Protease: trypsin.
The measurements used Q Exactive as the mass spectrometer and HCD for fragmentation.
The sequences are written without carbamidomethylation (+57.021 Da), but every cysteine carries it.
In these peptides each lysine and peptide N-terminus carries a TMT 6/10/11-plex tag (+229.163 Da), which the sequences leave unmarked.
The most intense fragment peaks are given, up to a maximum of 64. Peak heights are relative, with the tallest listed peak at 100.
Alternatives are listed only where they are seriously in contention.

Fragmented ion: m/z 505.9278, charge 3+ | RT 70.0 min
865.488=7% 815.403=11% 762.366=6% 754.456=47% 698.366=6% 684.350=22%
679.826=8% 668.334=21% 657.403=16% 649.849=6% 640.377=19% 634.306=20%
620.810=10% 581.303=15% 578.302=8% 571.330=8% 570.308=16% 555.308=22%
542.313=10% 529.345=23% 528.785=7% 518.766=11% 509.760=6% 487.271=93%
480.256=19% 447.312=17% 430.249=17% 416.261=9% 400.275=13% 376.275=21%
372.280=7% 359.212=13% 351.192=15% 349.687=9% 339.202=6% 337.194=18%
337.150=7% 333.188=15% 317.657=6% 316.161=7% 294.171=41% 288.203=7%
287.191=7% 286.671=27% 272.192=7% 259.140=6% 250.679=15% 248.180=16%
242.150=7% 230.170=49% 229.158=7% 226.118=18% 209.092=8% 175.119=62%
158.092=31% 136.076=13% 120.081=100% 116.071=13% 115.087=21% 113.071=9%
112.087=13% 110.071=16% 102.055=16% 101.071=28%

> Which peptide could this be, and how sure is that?
- ARDEFSTFGTR (0.99)

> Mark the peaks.
ion	m/z
immonium E	102.055
immonium R-NH3	112.087
immonium F	120.081
y1-NH3	158.092
y1	175.119
b2²⁺	229.158
intact tag	230.170
y2-NH3	259.140
b3²⁺	286.671
y3-NH3	316.161
y3	333.188
b4²⁺	351.192
y4	480.256
b7-H2O²⁺	509.760
b7²⁺	518.766
b3-NH3	555.308
y5	581.303
b9²⁺	620.810
y6	668.334
b4-NH3	684.350
y7	815.403
Looks chimeric with: EAGM(ox)QPQLQIR [z=3] - y2 288.203, y3 416.261, b2 430.249, b3 487.271, y4 529.345, b4 634.306, y5 657.403, y6 754.456, b5 762.366